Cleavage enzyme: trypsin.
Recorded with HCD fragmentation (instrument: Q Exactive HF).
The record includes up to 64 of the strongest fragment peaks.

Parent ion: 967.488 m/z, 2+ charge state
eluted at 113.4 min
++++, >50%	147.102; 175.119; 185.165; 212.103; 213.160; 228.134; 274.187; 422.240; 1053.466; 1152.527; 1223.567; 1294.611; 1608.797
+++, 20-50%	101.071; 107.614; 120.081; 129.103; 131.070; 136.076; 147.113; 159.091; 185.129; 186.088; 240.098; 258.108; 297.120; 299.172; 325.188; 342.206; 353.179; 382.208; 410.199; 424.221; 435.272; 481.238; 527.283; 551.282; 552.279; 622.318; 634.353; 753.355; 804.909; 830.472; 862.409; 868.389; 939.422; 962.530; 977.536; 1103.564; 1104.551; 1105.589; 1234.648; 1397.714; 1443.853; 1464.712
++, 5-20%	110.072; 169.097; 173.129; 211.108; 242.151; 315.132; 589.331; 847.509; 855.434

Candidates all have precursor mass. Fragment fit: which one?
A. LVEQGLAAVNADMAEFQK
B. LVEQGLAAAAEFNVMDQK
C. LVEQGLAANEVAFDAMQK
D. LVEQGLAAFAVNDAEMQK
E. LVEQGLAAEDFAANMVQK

Candidate A. Matched b and y ions: 15 for A, 8 for B, 8 for C, 8 for D and 8 for E.

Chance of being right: 99%
Labelled peaks:
* 101.071 = imm. Q
* 120.081 = imm. F
* 129.103 = y1-H2O
* 147.113 = y1
* 185.165 = a2
* 213.160 = b2
* 242.151 = GLA internal
* 297.120 = EQG-H2O internal
* 299.172 = QGL internal
* 315.132 = EQG internal
* 342.206 = b3
* 422.240 = y3
* 527.283 = b5
* 551.282 = y4
* 622.318 = y5
* 753.355 = y6
* 868.389 = y7
* 939.422 = y8
* 977.536 = b10-H2O
* 1053.466 = y9
* 1152.527 = y10
* 1223.567 = y11
* 1294.611 = y12
* 1464.712 = y14